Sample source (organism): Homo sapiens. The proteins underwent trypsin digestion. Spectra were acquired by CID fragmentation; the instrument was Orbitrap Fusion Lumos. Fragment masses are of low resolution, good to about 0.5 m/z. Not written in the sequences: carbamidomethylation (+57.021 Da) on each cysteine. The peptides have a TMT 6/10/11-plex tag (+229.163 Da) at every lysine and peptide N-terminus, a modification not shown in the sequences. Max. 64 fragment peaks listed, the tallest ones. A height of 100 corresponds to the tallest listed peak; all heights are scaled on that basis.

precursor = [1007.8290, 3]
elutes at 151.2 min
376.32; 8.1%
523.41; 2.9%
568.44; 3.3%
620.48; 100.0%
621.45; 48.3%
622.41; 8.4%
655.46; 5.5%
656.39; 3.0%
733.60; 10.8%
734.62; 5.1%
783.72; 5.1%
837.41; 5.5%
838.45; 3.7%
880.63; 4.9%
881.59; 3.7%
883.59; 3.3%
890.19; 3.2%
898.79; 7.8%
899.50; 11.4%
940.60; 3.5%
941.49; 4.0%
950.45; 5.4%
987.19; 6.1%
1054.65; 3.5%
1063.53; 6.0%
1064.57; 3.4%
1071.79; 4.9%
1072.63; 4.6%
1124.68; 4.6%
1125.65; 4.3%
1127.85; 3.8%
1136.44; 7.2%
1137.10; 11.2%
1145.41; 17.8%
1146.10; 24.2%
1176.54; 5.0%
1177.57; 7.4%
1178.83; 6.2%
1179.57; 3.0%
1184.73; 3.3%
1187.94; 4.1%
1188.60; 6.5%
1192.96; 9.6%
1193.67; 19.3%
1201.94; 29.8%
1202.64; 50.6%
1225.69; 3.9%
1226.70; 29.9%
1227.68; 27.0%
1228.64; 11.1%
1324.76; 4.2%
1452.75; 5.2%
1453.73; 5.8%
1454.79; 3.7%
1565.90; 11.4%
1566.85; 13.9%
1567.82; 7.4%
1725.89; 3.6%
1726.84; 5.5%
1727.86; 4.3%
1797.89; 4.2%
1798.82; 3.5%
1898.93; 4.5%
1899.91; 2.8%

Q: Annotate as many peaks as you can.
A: 376.32 = y1, 523.41 = y2, 620.48 = y3, 733.60 = y4, 880.63 = y5, 1124.68 = y7, 1225.69 = y8, 568.44 = b3, 655.46 = b4, 883.59 = b8, 940.60 = b9, 1054.65 = b11, 1226.70 = b13, 1452.75 = b15, 1565.90 = b16, 783.72 = b16++, 1725.89 = b17, 1071.79 = b21++, 1145.41 = b22++, 1201.94 = b23++, 1192.96 = b23-H2O++, 621.45 = y3 M+1, 656.39 = b4 M+1, 734.62 = y4 M+1, 1453.73 = b15 M+1, 1566.85 = b16 M+1

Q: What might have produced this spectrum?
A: {"PQLSGGGGGGGGDPELCATDEM(ox)IPFK": 0.99}

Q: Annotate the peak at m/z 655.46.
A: The identity of the m/z 655.46 peak is b4: the first 4 residues (PQLS), charge 1+.